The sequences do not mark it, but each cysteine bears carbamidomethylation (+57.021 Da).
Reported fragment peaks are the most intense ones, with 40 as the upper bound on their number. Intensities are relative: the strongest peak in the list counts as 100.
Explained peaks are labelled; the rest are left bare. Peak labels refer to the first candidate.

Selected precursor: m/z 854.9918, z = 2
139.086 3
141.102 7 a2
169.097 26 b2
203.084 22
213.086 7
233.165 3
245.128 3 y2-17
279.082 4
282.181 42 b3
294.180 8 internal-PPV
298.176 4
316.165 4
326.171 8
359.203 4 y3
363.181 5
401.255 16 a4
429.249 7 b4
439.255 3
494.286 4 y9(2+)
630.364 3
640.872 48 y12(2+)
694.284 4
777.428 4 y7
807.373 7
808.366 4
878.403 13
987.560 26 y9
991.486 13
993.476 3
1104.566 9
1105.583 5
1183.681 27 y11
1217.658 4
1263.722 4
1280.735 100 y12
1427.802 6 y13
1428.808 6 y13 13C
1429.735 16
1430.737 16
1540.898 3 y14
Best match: PALFPPVPLFTAVPSR (prob. 99%)
Monoisotopic mass: 1707.9712 Da; Mass error: -1.3 ppm; Intensity explained: 68%; Bond coverage: 7 of 15; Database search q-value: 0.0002; Source protein: Mannosyl-oligosaccharide glucosidase (MOGS, Q13724); Position in protein: 426-441; Protein's organism: Homo sapiens; Termini: one end was not made by the enzyme; Order not fixed by the main ion series: P1-A2, P6-V7, P8-L9, F10-V13, P14-R16

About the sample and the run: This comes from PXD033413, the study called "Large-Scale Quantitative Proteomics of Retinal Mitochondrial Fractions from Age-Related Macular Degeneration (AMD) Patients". This sample is of Homo sapiens origin. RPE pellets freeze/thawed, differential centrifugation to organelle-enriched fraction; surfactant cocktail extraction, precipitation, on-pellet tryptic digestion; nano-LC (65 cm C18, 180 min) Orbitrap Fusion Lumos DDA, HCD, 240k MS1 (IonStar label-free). The sample: material: retinal pigment epithelium, organelle-enriched fraction; clinical group: early AMD (Minnesota Grading System stage 2). Enzyme: trypsin. The instrument was Orbitrap Fusion Lumos.